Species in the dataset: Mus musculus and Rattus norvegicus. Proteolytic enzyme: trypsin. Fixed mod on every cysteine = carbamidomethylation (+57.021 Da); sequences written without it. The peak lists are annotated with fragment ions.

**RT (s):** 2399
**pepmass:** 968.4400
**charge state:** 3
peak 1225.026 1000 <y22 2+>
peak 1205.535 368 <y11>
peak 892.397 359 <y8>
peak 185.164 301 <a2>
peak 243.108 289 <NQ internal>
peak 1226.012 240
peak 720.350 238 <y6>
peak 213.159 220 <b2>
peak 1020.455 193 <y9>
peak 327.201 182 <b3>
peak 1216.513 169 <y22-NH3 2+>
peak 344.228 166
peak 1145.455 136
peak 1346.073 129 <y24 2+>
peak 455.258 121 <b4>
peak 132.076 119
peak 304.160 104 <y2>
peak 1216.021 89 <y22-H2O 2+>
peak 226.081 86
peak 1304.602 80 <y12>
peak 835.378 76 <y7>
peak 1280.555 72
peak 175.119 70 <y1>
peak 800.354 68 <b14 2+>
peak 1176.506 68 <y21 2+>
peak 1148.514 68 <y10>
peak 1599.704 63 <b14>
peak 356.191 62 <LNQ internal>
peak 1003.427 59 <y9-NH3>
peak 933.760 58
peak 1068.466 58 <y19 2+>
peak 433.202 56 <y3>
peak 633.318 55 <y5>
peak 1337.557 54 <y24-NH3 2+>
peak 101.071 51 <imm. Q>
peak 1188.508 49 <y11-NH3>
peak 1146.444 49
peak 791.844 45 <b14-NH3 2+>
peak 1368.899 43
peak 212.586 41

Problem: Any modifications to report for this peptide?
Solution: None.

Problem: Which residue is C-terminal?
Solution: The residue is arginine (R).

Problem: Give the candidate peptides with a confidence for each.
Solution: VLNQPSEGRECEAEVGQQGDSSLEER, confident

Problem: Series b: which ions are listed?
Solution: b2, b3, b4 and b14.

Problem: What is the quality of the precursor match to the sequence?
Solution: Theory gives m/z 968.4406; the error is then -0.6 ppm.

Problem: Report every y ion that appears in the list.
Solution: y1, y2, y3, y5, y6, y7, y8, y9, y10, y11, y12, y19, y21, y22 and y24.